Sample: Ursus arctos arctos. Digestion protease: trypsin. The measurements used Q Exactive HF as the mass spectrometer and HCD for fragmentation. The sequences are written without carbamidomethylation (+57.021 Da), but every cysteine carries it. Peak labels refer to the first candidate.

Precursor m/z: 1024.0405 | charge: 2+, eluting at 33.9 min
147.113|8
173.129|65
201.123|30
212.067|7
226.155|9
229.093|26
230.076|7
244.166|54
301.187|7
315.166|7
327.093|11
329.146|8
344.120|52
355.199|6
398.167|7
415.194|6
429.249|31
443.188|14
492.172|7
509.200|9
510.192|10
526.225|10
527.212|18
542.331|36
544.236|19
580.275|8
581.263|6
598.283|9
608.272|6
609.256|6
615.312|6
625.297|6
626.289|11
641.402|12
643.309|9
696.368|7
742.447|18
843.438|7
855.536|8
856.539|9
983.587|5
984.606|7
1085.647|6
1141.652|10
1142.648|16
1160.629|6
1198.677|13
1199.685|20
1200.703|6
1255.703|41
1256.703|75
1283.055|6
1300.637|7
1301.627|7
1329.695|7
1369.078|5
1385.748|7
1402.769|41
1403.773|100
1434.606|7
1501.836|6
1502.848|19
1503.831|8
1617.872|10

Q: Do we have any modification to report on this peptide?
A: No, none to report.

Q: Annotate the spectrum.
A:
y1 +K	147.113
y2 +P	244.166
y4 +GQ	429.249
y5 +L	542.331
y6 +V	641.402
y7 +T	742.447
y8 +L	855.536
y9 +Q	983.587
y11 +GT	1141.652
y12 +G	1198.677
y13 +G	1255.703
y14 +F	1402.769
y15 +V	1501.836
b3 +VSQ	315.166
y2-H2O	226.155
y3-NH3	355.199
y14-NH3	1385.748

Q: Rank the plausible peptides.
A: VSQCAVFGGGTQLTVLGQPK (confidence 0.99)

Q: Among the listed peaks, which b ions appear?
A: b3.